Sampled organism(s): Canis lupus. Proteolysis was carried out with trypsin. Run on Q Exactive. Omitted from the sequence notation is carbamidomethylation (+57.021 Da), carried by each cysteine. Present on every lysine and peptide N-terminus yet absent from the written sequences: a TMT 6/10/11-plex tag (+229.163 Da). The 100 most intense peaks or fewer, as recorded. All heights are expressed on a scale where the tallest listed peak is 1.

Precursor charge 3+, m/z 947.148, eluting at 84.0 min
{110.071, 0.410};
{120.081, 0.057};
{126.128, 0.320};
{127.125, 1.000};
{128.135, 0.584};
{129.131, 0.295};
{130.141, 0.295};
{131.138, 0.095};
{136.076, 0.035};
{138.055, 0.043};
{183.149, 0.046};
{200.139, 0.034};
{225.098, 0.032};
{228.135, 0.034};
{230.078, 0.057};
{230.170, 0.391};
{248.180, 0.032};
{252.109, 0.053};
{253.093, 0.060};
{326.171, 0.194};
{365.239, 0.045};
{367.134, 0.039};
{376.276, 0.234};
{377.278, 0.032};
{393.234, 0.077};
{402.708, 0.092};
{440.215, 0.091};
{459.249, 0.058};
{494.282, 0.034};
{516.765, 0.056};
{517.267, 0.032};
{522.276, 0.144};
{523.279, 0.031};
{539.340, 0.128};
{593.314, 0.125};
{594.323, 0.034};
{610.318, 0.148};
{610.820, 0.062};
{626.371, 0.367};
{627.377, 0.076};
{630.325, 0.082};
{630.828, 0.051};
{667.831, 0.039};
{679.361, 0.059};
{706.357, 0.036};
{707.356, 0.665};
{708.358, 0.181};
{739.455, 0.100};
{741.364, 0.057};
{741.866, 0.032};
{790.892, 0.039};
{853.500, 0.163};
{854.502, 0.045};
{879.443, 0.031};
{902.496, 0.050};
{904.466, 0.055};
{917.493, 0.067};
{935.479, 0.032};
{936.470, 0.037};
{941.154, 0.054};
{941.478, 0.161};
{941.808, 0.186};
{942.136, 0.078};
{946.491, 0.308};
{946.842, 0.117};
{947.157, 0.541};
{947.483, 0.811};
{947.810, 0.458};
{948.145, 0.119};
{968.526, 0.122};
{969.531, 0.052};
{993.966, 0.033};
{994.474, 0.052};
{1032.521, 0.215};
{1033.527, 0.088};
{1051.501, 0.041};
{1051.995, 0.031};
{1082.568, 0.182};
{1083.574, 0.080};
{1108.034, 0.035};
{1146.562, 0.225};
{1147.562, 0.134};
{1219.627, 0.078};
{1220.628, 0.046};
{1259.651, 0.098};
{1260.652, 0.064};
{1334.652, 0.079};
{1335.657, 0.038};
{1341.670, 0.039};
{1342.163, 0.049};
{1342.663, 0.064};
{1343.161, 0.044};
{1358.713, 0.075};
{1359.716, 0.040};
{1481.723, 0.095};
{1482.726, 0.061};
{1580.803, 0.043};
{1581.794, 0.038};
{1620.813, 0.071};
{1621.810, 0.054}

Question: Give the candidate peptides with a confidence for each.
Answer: YEANPLDNIVFDHNDNISYK
Match confidence: very high
Alternative assignments: none

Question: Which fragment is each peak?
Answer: 376.276 -> y_1, 539.340 -> y_2, 626.371 -> y_3, 739.455 -> y_4, 853.500 -> y_5, 968.526 -> y_6, 1082.568 -> y_7, 1219.627 -> y_8, 610.318 -> y_8^2+, 1334.652 -> y_9, 667.831 -> y_9^2+, 1481.723 -> y_10, 741.364 -> y_10^2+, 1580.803 -> y_11, 790.892 -> y_11^2+, 904.466 -> y_13^2+, 393.234 -> b_1, 522.276 -> b_2, 593.314 -> b_3, 707.356 -> b_4, 917.493 -> b_6, 1032.521 -> b_7, 1146.562 -> b_8, 1259.651 -> b_9, 1358.713 -> b_10, 1620.813 -> b_12, 879.443 -> b_13^2+, 993.966 -> b_15^2+, 365.239 -> a_1, 494.282 -> a_2, 679.361 -> a_4, 941.154 -> prec-H2O^3+, 941.478 -> prec-NH3^3+, 200.139 -> NI-CO internal, 225.098 -> DH-CO internal, 228.135 -> NI internal, 230.078 -> DN internal, 252.109 -> HN internal, 253.093 -> DH internal, 326.171 -> PLD internal, 367.134 -> DHN internal, 440.215 -> NPLD internal, 110.071 -> H immonium, 120.081 -> F immonium, 136.076 -> Y immonium, 230.170 -> cleaved tag, 126.128 -> reporter ion, 127.125 -> reporter ion, 128.135 -> reporter ion, 129.131 -> reporter ion, 130.141 -> reporter ion, 131.138 -> reporter ion, 377.278 -> y_1 M+1, 523.279 -> b_2 M+1, 594.323 -> b_3 M+1, 610.820 -> y_8^2+ M+1, 627.377 -> y_3 M+1, 708.358 -> b_4 M+1, 741.866 -> y_10^2+ M+1, 854.502 -> y_5 M+1, 941.808 -> prec-NH3^3+ M+1, 942.136 -> prec-NH3^3+ M+2, 969.531 -> y_6 M+1, 994.474 -> b_15^2+ M+1, 1033.527 -> b_7 M+1, 1083.574 -> y_7 M+1, 1147.562 -> b_8 M+1, 1220.628 -> y_8 M+1, 1260.652 -> b_9 M+1, 1335.657 -> y_9 M+1, 1359.716 -> b_10 M+1, 1482.726 -> y_10 M+1, 1581.794 -> y_11 M+1, 1621.810 -> b_12 M+1

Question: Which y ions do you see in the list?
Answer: y1, y2, y3, y4, y5, y6, y7, y8, y9, y10, y11 and y13.

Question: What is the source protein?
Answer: Complement factor H (CFH, A0A8I3Q044), residues 757 to 776.